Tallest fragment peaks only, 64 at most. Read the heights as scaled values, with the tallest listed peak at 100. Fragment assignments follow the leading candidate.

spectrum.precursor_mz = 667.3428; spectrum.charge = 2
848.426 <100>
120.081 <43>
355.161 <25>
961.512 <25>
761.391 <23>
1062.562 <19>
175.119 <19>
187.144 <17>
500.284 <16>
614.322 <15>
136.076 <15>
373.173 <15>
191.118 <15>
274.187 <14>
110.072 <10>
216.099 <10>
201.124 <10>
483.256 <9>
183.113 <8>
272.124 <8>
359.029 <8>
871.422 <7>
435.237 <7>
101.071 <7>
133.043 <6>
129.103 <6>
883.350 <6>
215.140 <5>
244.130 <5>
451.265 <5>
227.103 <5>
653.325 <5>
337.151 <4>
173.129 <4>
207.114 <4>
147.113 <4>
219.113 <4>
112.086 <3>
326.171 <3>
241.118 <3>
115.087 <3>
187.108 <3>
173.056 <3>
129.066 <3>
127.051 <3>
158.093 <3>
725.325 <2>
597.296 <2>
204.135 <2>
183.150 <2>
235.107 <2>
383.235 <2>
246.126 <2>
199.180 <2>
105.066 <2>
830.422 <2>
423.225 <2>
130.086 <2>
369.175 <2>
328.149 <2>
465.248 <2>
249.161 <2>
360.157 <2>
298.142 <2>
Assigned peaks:
- y_1, 175.119
- y_2, 274.187
- y_4, 500.284
- y_5, 614.322
- y_6, 761.391
- y_7, 848.426
- y_8, 961.512
- y_9, 1062.562
- b_2, 173.056
- b_3, 272.124
- b_4, 373.173
- y_1-NH3, 158.093
- y_4-NH3, 483.256
- y_5-NH3, 597.296
- y_7-H2O, 830.422
- b_4-H2O, 355.161
- a_3, 244.130
- int. VT-CO, 173.129
- int. VT-H2O, 183.113
- int. TI-CO, 187.144
- int. VT, 201.124
- int. SF-CO, 207.114
- int. TI, 215.140
- int. PE, 227.103
- int. SF, 235.107
- int. PEV, 326.171
- imm(R-NH3), 112.086
- imm(F), 120.081
Match: GDVTISFNPEVR - 0.99
Elemental formula: C58H92N16O20 | Theoretical neutral mass: 1332.6674 Da | Mass error: +2.7 ppm | Explained intensity: 72% | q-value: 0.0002 | Protein match: Phosphatase/nucleotidase (TPE_0660, S6A320) | Residues: 477-488 | Neutral mass: 1332.671 Da | Stretches of unproven order: G1-D2, P9-E10

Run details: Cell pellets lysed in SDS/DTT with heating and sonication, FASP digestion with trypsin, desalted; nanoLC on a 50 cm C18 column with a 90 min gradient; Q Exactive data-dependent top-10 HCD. Enzyme used for proteolysis: trypsin. Analysis was carried out on Q Exactive.